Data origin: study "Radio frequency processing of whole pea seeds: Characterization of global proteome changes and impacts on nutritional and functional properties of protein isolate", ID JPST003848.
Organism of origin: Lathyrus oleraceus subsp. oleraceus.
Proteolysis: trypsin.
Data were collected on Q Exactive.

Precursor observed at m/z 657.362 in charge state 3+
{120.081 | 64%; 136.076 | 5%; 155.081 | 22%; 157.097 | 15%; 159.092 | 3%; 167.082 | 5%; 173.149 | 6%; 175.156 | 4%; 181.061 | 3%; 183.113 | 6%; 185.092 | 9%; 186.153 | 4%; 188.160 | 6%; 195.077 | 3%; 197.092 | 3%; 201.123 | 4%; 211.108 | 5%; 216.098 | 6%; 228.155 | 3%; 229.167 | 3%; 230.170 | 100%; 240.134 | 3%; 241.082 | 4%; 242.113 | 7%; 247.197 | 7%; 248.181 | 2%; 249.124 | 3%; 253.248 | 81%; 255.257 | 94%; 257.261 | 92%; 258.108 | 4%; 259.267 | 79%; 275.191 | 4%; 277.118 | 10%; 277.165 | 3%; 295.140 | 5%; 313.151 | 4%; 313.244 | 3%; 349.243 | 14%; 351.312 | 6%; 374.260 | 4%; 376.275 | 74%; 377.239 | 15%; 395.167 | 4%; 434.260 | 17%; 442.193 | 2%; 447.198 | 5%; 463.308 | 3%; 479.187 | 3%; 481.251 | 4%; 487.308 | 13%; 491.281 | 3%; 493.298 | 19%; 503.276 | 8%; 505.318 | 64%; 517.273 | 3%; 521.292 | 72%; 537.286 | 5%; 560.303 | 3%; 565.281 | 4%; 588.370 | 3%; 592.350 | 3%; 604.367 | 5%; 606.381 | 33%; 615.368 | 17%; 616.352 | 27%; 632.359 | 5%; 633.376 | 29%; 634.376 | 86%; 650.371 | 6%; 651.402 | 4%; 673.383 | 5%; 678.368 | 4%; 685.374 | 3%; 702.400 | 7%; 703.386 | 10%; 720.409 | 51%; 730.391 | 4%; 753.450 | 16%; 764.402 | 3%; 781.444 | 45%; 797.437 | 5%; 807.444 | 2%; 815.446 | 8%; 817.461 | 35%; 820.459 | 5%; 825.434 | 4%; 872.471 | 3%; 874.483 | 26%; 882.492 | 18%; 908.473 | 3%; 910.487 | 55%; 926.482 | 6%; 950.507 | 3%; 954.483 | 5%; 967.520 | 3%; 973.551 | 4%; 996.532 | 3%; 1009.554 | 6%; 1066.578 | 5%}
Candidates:
1. (+229.16)-FGSLFEVGPSQEK(+229.16)S (secure, 99%)
Molecular formula: C84[13C]8H142N18[15N]2O27 | Calculated monoisotopic mass: 1969.0562 Da | Bonds covered: 12 of 13 | Protein: p54 protein (p54, O49927) | Protein positions: 304-317 | Taxon: Pisum sativum | Precursor neutral mass: 1969.064 Da | Peptide ends: one end was not made by the enzyme
Peak identities: {"cleaved tag": 230.170, "b4": 634.376, "b3": 521.292, "F immonium": 120.081, "b6": 910.487, "y4": 720.409, "b5": 781.444, "a4": 606.381, "a3": 493.298, "a6": 882.492, "internal-QEK(+229.16)": 615.368, "b2": 434.260, "a5": 753.450, "b1": 377.239, "a1": 349.243, "y4-NH3": 703.386, "b3-H2O": 503.276, "internal-GPS": 242.113, "y4-H2O": 702.400, "b7": 1009.554, "internal-PSQ-H2O": 295.140, "b8": 1066.578, "internal-PSQ": 313.151, "y2": 463.308, "y3": 592.350, "internal-PSQE": 442.193, "y5": 807.444}